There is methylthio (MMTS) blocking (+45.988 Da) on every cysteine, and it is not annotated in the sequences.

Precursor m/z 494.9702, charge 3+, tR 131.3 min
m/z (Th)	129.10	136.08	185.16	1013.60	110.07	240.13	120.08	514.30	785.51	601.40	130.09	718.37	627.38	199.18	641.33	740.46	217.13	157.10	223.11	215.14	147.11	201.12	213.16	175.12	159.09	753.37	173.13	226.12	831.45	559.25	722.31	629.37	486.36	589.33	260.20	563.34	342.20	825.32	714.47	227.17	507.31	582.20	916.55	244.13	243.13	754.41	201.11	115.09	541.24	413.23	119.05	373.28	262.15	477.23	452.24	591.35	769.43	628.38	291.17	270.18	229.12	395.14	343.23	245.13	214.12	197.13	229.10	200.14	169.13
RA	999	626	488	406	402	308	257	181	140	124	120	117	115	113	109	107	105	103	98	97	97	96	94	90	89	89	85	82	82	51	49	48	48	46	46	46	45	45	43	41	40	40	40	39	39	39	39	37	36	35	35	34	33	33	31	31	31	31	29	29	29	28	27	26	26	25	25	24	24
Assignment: VIEKPMAIDIILK
Chance of being right: 0.99
Modified residues: none
Formula: C69H123N15O18S
From protein: Nuclear protein STH1/NPS1 (STH1, P32597)
Location: 1293-1305
Protein's organism: Saccharomyces cerevisiae
Residues whose order the peaks leave open: V1-I2
Ion assignments: y_1-H2O (129.10), a_2 (185.16), y_9 (1013.60), y_7 (785.51), y_5 (601.40), y_1-NH3 (130.09), internal-PMAIDI (641.33), y_1 (147.11), b_2 (213.16), y_4 (486.36), y_2 (260.20), b_3 (342.20), y_6 (714.47), y_9^2 (507.31), y_8 (916.55), y_3 (373.28), b_7 (769.43)

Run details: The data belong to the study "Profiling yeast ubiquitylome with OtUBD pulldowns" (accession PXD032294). Source organism: Saccharomyces cerevisiae. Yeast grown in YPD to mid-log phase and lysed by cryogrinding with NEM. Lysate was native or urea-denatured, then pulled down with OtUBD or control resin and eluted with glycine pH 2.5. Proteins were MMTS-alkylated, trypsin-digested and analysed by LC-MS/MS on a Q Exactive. Digestion of the proteins employed trypsin. Run on Q Exactive.